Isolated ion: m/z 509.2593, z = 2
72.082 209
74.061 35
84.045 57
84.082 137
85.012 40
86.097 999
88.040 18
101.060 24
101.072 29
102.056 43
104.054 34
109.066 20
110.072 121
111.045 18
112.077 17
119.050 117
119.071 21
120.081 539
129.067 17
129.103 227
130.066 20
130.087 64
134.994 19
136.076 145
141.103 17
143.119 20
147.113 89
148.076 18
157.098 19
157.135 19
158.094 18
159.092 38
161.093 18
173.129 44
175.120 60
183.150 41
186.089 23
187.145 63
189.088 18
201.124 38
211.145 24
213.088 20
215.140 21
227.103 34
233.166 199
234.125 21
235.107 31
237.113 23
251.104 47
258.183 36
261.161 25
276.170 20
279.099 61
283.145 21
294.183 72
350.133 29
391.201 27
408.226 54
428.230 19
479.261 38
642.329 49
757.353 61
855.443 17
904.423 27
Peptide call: LFDYANFK
P(correct): 0.99
Chemical formula: C50H68N10O13
Calculated mass: 1016.4967 Da
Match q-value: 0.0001
From protein: Conserved hypothetical iron sulfur protein (KsCSTR_18960, Q1Q2E9)
Protein's organism: Kuenenia stuttgartiensis
Precursor neutral mass: 1016.504 Da
Annotated peaks: 147.113 -> y1 | 294.183 -> y2 | 408.226 -> y3 | 479.261 -> y4 | 642.329 -> y5 | 757.353 -> y6 | 904.423 -> y7 | 261.161 -> b2 | 129.103 -> y1-H2O | 130.087 -> y1-NH3 | 276.170 -> y2-H2O | 391.201 -> y3-NH3 | 233.166 -> a2 | 158.094 -> int(AN-CO) | 186.089 -> int(AN) | 235.107 -> int(YA) | 251.104 -> int(DY-CO) | 279.099 -> int(DY) | 84.082 -> imm(K-NH3) | 86.097 -> imm(L/I) | 88.040 -> imm(D) | 120.081 -> imm(F) | 136.076 -> imm(Y)

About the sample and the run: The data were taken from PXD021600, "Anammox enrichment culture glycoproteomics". Species in the dataset: Candidatus Kuenenia stuttgartensis and Candidatus Brocadia sapporoensis. Bead-beating lysis, TCA precipitation, reduction/alkylation, trypsin digestion, HLB desalting, optional ZIC glycopeptide enrichment or in-gel digestion; nanoLC C18 on Q Exactive Plus, DDA top10 (MS2 17K or 140K resolution). Conditions of this sample: material: enrichment culture biomass. enzyme=trypsin. Fragmentation by HCD.